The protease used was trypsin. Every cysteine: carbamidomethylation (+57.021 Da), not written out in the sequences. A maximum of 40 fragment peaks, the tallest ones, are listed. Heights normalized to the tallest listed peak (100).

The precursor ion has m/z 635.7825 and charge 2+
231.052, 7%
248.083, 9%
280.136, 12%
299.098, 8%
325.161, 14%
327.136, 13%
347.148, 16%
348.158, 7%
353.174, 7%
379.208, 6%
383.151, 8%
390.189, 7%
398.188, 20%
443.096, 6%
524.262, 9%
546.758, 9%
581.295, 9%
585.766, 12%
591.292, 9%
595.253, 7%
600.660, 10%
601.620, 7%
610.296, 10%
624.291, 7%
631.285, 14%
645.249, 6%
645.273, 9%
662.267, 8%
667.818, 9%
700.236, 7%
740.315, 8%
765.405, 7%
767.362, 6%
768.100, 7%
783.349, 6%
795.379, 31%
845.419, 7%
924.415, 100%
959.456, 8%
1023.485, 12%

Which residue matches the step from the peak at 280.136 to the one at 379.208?
The step is 99.072; valine (V) has residue mass 99.068 and matches it.

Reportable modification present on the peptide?
No modifications to list.

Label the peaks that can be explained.
y2 (248.083), b3 (280.136), y3 (347.148), b4 (379.208), b7²⁺ (398.188), b6-H2O (591.292), y5-NH3 (645.249), y5 (662.267), b7 (795.379), b8 (924.415), b9 (1023.485)

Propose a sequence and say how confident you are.
AAHVTEWEVND [confident]